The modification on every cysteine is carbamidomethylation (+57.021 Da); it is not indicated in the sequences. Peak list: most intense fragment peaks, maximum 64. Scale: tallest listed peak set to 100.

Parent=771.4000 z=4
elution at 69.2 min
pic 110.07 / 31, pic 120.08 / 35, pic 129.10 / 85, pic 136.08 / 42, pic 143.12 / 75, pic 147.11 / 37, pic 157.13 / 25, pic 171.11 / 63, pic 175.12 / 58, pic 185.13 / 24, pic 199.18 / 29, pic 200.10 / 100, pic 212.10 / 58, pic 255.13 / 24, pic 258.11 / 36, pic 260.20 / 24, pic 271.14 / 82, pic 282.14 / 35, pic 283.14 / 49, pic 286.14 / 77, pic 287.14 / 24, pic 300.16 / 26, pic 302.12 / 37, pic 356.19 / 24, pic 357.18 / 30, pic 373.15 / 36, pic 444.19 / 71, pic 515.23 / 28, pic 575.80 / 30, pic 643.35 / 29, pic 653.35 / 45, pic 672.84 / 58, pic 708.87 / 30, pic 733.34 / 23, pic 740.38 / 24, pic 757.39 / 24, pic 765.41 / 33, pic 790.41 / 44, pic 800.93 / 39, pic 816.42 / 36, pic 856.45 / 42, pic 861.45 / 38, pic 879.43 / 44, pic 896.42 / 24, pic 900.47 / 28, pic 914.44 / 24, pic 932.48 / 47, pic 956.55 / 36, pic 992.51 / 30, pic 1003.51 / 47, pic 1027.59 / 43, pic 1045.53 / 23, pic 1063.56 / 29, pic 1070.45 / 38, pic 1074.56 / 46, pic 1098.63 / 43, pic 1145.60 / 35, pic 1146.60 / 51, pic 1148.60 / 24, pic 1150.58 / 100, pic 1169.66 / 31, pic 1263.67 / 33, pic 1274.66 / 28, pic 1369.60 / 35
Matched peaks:
* 175.12 = y1 +R
* 653.35 = y6
* 790.41 = y7 +H
* 861.45 = y8 +A
* 932.48 = y9 +A
* 1003.51 = y10 +A
* 1074.56 = y11 +A
* 1145.60 = y12 +A
* 672.84 = y14++ +AQ
* 200.10 = b3 +GAA
* 271.14 = b4 +A
* 914.44 = b10
* 896.42 = b10-H2O
* 287.14 = internal-GQT
* 110.07 = immonium H
* 1146.60 = y12 13C
Candidates:
- GAAAQGQTQTVAAQAQALAAQAAAAAHAAQAHR with an M+1 precursor 45%
- GAAAQGQTQTVAAQAQALAAQ[Deamidated]AAAAAHAAQAHR 40%
Protein: Phosphatidylinositol 4-kinase type 2-alpha (PI4K2A, Q9BTU6) | Protein positions: 67-99 | Protein's organism: Homo sapiens

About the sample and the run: The origin of the sample is Homo sapiens. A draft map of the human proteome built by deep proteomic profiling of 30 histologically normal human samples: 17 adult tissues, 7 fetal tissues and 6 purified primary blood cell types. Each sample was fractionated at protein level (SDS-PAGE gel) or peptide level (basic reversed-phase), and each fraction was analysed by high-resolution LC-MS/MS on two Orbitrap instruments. Recorded for this sample: clinical group: histologically normal; time: adult; material: frontal cortex; extract: basic reversed-phase peptide fractionation; method: basic reversed-phase fractionation, LTQ Orbitrap Elite; fraction: 06. Proteins were proteolysed with trypsin. Fragmentation = HCD.